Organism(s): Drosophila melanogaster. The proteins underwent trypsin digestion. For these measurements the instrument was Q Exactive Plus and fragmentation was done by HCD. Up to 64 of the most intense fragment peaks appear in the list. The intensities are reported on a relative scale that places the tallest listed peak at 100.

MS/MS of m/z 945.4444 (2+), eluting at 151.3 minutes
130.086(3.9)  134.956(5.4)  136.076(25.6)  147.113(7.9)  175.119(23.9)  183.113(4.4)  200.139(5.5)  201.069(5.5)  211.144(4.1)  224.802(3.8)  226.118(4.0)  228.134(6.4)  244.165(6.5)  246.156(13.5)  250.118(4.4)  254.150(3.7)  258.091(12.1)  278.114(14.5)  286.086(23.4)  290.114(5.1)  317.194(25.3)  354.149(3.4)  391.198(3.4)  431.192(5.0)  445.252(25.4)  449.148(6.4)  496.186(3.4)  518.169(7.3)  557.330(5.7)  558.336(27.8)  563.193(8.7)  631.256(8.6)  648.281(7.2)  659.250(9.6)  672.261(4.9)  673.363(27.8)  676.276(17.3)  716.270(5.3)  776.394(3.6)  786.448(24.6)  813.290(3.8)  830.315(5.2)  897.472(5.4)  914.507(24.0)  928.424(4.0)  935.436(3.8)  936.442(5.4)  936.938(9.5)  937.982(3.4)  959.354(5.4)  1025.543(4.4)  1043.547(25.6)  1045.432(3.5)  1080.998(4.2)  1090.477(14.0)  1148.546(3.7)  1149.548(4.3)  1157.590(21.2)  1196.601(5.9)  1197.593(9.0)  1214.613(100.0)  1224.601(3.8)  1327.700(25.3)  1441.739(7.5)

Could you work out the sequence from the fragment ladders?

With m/z 945.4444 and charge 2+, the precursor has a neutral mass of 1888.874 Da.

Start at 19.018 (water plus a proton) and follow the y series from the C-terminus:
y1 175.119: +156.101 = R
y2 246.156: +71.037 = A
y3 317.194: +71.038 = A
y4 445.252: +128.058 = Q
y5 558.336: +113.084 = L/I
y6 673.363: +115.027 = D
y7 786.448: +113.085 = L/I
y8 914.507: +128.059 = Q
y9 1043.547: +129.040 = E
y10 1157.590: +114.043 = N
y11 1214.613: +57.023 = G
y12 1327.700: +113.087 = L/I
y13 1441.739: +114.039 = N
Interval from the last y ion to the full peptide (MH+): 448.14 = a gap, left open

b ions in order from the N-terminus, measured from a proton (1.007):
b2 286.086: +285.079 = a mass that would fit C(+125.05) + G
b3 449.148: +163.062 = Y
b4 563.193: +114.045 = N
b5 676.276: +113.083 = L/I

Reading, N- to C-terminus: [gap 285.079]YNLGNEQLDLQAAR (unresolved stretches are given as masses). L stands for leucine or isoleucine, which have the same mass.

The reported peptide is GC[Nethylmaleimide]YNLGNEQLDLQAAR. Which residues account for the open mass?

285.079 = GC[Nethylmaleimide] (calculated 285.078)
Calculated mass 1888.874 Da; observed 1888.874 Da.

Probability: 99%
What each peak is:
175.119  y(1)
246.156  y(2)
317.194  y(3)
445.252  y(4)
558.336  y(5)
673.363  y(6)
786.448  y(7)
914.507  y(8)
1043.547  y(9)
1157.590  y(10)
1214.613  y(11)
1327.700  y(12)
1441.739  y(13)
286.086  b(2)
449.148  b(3)
563.193  b(4)
676.276  b(5)
897.472  y(8)-NH3
1025.543  y(9)-H2O
1196.601  y(11)-H2O
1197.593  y(11)-NH3
659.250  b(5)-NH3
716.270  b(6)-NH3
830.315  b(7)-NH3
959.354  b(8)-NH3
258.091  a(2)
648.281  a(5)
936.442  precursor-H2O^2
936.938  precursor-NH3^2
200.139  internal NL-CO
228.134  internal NL
250.118  internal YN-CO
278.114  internal YN
391.198  internal YNL
136.076  immonium Y